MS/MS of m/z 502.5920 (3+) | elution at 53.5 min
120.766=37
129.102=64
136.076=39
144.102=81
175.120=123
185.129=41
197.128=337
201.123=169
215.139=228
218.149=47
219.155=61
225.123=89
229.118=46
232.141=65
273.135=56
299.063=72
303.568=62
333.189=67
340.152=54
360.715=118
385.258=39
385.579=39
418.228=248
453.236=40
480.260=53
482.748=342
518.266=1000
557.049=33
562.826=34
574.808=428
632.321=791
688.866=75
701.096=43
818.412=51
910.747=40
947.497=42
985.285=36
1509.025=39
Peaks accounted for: 175.12 (y1); 360.72 (y5²⁺); 418.23 (y6²⁺); 482.75 (y7²⁺); 518.27 (y8²⁺); 574.81 (y9²⁺); 632.32 (y10²⁺); 688.87 (y11²⁺); 818.41 (y6-NH3); 225.12 (b2-H2O); 340.15 (b3-H2O); 453.24 (b4-H2O); 215.14 (a2); 185.13 (internal-LA); 201.12 (internal-LD-CO); 229.12 (internal-LD)
Leading candidate: ELDLAEDRIM[Dioxidation]IR
P(correct): 85%
Alternative assignments: something unlisted - 15%
Mods: dioxidation on M10
Chemical formula: C62H108N18O23S
Monoisotopic mass: 1504.7555 Da
Error: -0.9 ppm
Share of listed intensity explained: 74%
Cleavages seen: 8 of 11
Neutral mass: 1504.754 Da
Residues whose order the peaks leave open: R8-I11

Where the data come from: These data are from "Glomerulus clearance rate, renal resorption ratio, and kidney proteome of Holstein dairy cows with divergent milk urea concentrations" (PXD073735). The biological material was derived from Bos taurus. Sample details: strain: German Holstein; material: kidney cortex and medulla; medium: total mixed ration, 15% crude protein. The protein sample was treated with trypsin for digestion. Spectra were acquired on Q Exactive HF.